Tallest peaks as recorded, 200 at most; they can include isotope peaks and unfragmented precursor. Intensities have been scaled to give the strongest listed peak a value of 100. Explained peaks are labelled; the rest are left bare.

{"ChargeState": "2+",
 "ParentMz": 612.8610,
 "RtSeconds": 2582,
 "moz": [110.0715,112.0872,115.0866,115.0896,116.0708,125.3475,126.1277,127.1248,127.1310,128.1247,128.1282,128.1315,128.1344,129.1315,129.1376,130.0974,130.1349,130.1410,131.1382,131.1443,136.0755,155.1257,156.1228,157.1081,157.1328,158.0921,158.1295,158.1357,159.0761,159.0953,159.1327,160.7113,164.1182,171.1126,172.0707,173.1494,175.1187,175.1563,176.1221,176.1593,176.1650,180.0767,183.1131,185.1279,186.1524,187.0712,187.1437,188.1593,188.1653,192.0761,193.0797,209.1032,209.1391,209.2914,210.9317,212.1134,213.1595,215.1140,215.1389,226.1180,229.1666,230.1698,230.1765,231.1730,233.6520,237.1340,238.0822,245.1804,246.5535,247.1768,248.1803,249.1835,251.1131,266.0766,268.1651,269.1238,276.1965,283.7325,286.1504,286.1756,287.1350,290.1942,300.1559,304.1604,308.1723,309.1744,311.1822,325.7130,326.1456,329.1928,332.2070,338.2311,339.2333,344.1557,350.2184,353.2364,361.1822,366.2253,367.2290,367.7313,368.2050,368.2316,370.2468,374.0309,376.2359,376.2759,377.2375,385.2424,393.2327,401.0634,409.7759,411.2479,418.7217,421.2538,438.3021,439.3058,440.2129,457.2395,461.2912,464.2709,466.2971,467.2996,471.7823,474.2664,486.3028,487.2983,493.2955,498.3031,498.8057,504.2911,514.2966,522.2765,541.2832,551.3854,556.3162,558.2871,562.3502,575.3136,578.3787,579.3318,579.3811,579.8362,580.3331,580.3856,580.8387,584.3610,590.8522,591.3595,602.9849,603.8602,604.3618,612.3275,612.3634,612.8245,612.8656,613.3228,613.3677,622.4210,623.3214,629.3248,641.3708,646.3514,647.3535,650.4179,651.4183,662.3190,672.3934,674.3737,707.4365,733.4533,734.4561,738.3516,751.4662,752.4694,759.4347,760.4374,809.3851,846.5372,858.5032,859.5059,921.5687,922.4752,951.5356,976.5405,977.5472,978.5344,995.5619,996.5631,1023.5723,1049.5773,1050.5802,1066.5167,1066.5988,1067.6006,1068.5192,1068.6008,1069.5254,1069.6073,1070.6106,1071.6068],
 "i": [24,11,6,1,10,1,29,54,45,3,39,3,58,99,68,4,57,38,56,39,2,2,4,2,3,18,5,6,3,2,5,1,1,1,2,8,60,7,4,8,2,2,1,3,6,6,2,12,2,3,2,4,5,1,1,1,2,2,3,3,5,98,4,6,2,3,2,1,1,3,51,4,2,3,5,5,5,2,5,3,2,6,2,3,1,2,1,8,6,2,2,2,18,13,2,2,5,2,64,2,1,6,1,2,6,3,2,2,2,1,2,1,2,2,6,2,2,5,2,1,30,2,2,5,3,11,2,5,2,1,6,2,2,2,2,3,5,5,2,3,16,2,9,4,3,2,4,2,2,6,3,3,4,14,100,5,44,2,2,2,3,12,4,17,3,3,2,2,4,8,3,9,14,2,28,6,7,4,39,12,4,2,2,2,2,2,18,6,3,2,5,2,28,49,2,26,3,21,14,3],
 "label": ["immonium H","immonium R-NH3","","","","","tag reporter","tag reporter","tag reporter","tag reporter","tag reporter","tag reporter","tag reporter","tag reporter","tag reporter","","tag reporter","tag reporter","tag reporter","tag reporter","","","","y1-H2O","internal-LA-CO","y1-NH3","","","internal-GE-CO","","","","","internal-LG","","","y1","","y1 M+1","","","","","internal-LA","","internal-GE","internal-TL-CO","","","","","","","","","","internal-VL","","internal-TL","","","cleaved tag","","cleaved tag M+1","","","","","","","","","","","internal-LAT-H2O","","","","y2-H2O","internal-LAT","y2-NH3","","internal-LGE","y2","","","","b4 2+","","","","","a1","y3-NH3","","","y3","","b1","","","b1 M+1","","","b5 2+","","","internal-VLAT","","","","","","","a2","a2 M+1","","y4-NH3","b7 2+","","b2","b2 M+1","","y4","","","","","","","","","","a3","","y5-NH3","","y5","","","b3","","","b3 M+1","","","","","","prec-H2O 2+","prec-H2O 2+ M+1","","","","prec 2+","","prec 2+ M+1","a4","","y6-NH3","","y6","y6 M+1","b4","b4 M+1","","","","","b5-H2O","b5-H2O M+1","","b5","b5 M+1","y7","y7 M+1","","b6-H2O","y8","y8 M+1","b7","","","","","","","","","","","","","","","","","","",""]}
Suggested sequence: [TMT6plex]-HVLATLGER
Estimated confidence: very high, 99%
Runners-up: none
Modifications: a TMT 6/10/11-plex tag on the N-terminus | Matched intensity: 70% | Backbone bonds with an ion: 8 of 8
Probably mixed in: [TMT6plex]-YETDAIQR [z=2] - 487.2983 y4, 522.2765 b2, 623.3214 b3, 738.3516 b4, 809.3851 b5, 922.4752 b6

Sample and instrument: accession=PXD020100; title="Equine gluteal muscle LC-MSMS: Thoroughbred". The sample comes from Equus caballus. Conditions of this sample: strain: Thoroughbred; material: gluteus medius muscle; mixed groups: 5 RER-susceptible and 5 control horses in one TMT11 multiplex. Protease: trypsin. Tandem mass spectra were obtained on Q Exactive HF.